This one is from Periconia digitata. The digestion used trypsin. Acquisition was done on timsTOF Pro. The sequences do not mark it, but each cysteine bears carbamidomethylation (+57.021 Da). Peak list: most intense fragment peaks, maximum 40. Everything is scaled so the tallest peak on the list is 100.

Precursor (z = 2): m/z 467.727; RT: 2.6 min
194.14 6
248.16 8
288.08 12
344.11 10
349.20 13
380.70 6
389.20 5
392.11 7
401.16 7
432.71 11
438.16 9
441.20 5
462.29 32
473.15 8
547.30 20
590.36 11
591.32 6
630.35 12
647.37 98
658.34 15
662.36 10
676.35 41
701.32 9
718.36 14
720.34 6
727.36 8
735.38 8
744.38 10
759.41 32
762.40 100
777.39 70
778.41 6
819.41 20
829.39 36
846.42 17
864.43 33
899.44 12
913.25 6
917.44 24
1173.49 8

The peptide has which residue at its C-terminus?
K (lysine).

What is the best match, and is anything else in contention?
{"DGDGQITTK": "99%"}

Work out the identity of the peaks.
762.40 y7; 647.37 y6; 462.29 y4; 819.41 y8; 349.20 y3; 630.35 y6-NH3; 288.08 b3; 590.36 y5; 744.38 y7-H2O; 248.16 y2; 473.15 b5

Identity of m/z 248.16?
m/z 248.16 is due to y2, that is, the last 2 residues (TK), charge 1+.